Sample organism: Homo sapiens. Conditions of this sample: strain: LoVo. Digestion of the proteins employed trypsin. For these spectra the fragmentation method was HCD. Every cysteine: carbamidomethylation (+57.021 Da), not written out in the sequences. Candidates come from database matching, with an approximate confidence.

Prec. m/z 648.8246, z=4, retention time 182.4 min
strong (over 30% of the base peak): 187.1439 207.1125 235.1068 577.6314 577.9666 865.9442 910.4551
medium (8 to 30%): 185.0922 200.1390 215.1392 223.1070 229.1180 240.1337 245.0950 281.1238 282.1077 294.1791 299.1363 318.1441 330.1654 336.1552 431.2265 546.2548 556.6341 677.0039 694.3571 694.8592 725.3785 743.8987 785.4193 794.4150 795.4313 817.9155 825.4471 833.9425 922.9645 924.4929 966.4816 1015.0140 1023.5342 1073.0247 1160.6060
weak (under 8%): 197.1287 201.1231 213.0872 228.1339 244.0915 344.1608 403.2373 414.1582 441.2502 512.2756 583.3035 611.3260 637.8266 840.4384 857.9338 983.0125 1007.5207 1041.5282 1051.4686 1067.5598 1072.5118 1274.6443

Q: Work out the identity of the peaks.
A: 294.1791 [y(2)], 441.2502 [y(3)], 725.3785 [y(5)], 910.4551 [y(7)], 1023.5342 [y(8)], 512.2756 [y(8)++], 1160.6060 [y(9)], 1274.6443 [y(10)], 637.8266 [y(10)++], 694.3571 [y(11)++], 743.8987 [y(12)++], 865.9442 [y(14)++], 577.6314 [y(14)+++], 922.9645 [y(15)++], 966.4816 [y(16)++], 1015.0140 [y(17)++], 677.0039 [y(17)+++], 1072.5118 [y(18)++], 235.1068 [b(2)], 336.1552 [b(3)], 833.9425 [y(14)-CH4SO++], 983.0125 [y(17)-CH4SO++], 318.1441 [b(3)-H2O], 431.2265 [b(4)-H2O], 546.2548 [b(5)-H2O], 207.1125 [a(2)], 185.0922 [int(PS)], 187.1439 [int(TI-CO)], 197.1287 [int(TI-H2O)], 200.1390 [int(LN-CO)], 201.1231 [int(ID-CO)], 213.0872 [int(DP)], 215.1392 [int(TI)], 228.1339 [int(LN)], 229.1180 [int(ID)], 245.0950 [int(PM[Oxidation])], 281.1238 [int(PSN-H2O)], 299.1363 [int(PSN)], 330.1654 [int(TID)], 344.1608 [int(PM[Oxidation]V)], 414.1582 [int(DPSN)], 577.9666 [y(14)+++ isotope], 694.8592 [y(11)++ isotope]

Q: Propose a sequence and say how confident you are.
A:
#1 AYTIDPSNPM[Oxidation]VLNHLANHFFFK | 0.99

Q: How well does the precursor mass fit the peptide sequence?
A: The deviation from the calculated m/z of 648.8231 is +2.4 ppm.